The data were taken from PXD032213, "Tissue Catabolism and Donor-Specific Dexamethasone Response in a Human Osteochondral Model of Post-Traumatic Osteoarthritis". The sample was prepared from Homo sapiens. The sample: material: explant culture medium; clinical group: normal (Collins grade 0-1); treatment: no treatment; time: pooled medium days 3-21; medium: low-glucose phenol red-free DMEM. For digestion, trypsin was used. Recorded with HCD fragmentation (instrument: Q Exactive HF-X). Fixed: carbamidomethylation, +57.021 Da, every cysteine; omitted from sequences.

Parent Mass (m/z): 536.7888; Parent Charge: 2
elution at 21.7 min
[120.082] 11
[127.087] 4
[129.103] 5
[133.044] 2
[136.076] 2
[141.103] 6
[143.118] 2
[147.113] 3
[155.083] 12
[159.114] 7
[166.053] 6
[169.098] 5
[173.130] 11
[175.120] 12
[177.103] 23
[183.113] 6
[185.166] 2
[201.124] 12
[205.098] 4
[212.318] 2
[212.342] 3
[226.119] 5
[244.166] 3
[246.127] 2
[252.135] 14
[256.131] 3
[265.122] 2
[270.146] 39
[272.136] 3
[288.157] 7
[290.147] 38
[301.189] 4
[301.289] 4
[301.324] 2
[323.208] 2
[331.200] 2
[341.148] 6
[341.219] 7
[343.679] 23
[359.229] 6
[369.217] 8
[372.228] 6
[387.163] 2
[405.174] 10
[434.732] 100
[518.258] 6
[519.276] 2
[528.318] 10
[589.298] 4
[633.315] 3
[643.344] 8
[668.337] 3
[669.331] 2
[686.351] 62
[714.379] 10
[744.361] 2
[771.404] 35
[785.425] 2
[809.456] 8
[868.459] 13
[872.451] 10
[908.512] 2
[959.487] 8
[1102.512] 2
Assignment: ISSVPAIN(deam)N(deam)R (99%)
Calculated monoisotopic mass: 1071.5560 Da; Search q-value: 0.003; Source protein: Prolargin (PRELP, P51888); Position in protein: 303-312
Fragment matches:
[120.082] 11 [?]
[127.087] 4 [?]
[129.103] 5 [?]
[133.044] 2 [?]
[136.076] 2 [?]
[141.103] 6 [PA-CO internal]
[143.118] 2 [?]
[147.113] 3 [?]
[155.083] 12 [?]
[159.114] 7 [?]
[166.053] 6 [?]
[169.098] 5 [PA internal]
[173.130] 11 [a2]
[175.120] 12 [y1]
[177.103] 23 [?]
[183.113] 6 [b2-H2O]
[185.166] 2 [?]
[201.124] 12 [b2]
[205.098] 4 [?]
[212.318] 2 [?]
[212.342] 3 [?]
[226.119] 5 [?]
[244.166] 3 [?]
[246.127] 2 [?]
[252.135] 14 [?]
[256.131] 3 [?]
[265.122] 2 [?]
[270.146] 39 [b3-H2O]
[272.136] 3 [y2-H2O]
[288.157] 7 [b3]
[290.147] 38 [y2]
[301.189] 4 [?]
[301.289] 4 [?]
[301.324] 2 [?]
[323.208] 2 [?]
[331.200] 2 [?]
[341.148] 6 [?]
[341.219] 7 [?]
[343.679] 23 [y6++]
[359.229] 6 [?]
[369.217] 8 [b4-H2O]
[372.228] 6 [?]
[387.163] 2 [y3-H2O]
[405.174] 10 [y3]
[434.732] 100 [?]
[518.258] 6 [y4]
[519.276] 2 [?]
[528.318] 10 [?]
[589.298] 4 [y5]
[633.315] 3 [?]
[643.344] 8 [?]
[668.337] 3 [?]
[669.331] 2 [y6-NH3]
[686.351] 62 [y6]
[714.379] 10 [?]
[744.361] 2 [?]
[771.404] 35 [?]
[785.425] 2 [y7]
[809.456] 8 [?]
[868.459] 13 [?]
[872.451] 10 [y8]
[908.512] 2 [?]
[959.487] 8 [y9]
[1102.512] 2 [?]